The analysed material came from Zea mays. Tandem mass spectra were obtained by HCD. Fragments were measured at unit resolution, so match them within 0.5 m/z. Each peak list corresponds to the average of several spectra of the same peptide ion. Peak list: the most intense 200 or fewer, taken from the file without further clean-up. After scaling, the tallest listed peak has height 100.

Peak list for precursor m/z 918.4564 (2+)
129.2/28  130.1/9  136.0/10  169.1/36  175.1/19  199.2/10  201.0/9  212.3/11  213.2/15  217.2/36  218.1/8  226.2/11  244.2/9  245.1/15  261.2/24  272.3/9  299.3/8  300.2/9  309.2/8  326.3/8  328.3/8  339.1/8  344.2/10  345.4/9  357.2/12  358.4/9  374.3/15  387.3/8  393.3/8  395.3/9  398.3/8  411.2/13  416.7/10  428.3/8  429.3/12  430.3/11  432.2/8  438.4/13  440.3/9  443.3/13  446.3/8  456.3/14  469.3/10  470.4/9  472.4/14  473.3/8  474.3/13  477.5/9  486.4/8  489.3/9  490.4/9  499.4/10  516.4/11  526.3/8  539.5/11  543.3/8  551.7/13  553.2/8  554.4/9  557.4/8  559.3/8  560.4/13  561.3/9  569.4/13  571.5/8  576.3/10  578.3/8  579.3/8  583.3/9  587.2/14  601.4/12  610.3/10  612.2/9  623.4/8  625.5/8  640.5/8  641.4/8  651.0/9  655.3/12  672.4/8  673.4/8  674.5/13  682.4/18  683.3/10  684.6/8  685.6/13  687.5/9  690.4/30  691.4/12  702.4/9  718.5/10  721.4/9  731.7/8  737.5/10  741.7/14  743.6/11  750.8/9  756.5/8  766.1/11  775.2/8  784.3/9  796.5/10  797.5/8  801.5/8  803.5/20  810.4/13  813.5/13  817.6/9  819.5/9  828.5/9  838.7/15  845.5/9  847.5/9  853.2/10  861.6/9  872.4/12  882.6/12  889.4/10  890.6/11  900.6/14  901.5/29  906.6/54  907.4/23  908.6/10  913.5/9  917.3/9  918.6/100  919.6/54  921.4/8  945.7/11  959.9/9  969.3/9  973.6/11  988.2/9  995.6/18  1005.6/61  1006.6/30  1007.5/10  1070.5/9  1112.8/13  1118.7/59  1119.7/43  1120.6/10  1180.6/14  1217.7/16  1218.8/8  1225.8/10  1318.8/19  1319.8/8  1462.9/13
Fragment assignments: 129.2 (y1-H2O), 217.2 (a2), 244.2 (y2-NH3), 245.1 (b2), 261.2 (y2), 374.3 (b3 or y3), 489.3 (y4), 559.3 (y5-NH3), 576.3 (y5), 601.4 (b6-H2O), 672.4 (y6-H2O), 690.4 (y6), 691.4 (y6 iso1), 718.5 (b7), 813.5 (b8-H2O), 819.5 (y7), 906.6 (y8), 907.4 (y8 iso1), 1005.6 (y9), 1006.6 (y9 iso1), 1118.7 (y10), 1119.7 (y10 iso1), 1217.7 (y11), 1218.8 (y11 iso1), 1318.8 (y12), 1319.8 (y12 iso1), 1462.9 (y14 or b14)
Putative peptide: LMEGSTVIVSENSDLNK
Match confidence: high, 99%
Calculated monoisotopic mass: 1834.8982 Da; Backbone bonds with an ion: 11 of 16